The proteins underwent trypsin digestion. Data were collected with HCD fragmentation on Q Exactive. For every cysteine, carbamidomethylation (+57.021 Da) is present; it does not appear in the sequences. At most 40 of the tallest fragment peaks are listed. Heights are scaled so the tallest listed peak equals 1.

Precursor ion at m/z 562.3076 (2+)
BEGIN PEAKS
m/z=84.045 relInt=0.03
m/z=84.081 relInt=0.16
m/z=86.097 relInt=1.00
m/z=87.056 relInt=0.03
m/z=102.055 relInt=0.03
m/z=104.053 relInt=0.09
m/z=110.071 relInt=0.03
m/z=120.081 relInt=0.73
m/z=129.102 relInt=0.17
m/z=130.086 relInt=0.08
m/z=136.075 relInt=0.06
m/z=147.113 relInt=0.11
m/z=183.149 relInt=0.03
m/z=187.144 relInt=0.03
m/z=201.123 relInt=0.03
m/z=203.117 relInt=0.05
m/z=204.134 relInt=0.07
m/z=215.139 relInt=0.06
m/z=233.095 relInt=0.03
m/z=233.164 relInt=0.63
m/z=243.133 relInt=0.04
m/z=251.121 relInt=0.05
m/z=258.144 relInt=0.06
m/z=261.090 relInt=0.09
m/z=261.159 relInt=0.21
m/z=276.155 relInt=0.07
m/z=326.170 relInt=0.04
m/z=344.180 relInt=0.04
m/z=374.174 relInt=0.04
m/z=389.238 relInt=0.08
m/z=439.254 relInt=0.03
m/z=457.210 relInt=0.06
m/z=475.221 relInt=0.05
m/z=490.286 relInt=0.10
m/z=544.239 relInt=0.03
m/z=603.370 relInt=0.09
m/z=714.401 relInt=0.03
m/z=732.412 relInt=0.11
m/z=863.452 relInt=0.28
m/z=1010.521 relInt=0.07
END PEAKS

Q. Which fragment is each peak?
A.
m/z 147.113: y1+
m/z 276.155: y2+
m/z 389.238: y3+
m/z 490.286: y4+
m/z 603.370: y5+
m/z 732.412: y6+
m/z 863.452: y7+
m/z 1010.521: y8+
m/z 261.159: b2+
m/z 129.102: y1-H2O+
m/z 130.086: y1-NH3+
m/z 258.144: y2-H2O+
m/z 714.401: y6-H2O+
m/z 233.164: a2+
m/z 187.144: internal LT-CO
m/z 215.139: internal LT
m/z 233.095: internal ME-CO
m/z 243.133: internal EL
m/z 261.090: internal ME
m/z 326.170: internal ELT-H2O
m/z 344.180: internal ELT
m/z 374.174: internal MEL
m/z 475.221: internal MELT
m/z 84.045: immonium E-H2O
m/z 84.081: immonium K-NH3
m/z 86.097: immonium L/I
m/z 102.055: immonium E
m/z 104.053: immonium M
m/z 120.081: immonium F

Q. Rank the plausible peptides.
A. LFMELTLEK
Confidence in the match: confident, 99%

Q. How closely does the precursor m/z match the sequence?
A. Calc. m/z 562.3070, error +1.0 ppm.

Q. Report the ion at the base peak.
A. Peak at m/z 86.097, assigned immonium L/I: the immonium ion of leucine or isoleucine.

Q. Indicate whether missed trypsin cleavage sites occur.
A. No missed cleavages.

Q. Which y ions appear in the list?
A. y1, y2, y3, y4, y5, y6, y7 and y8.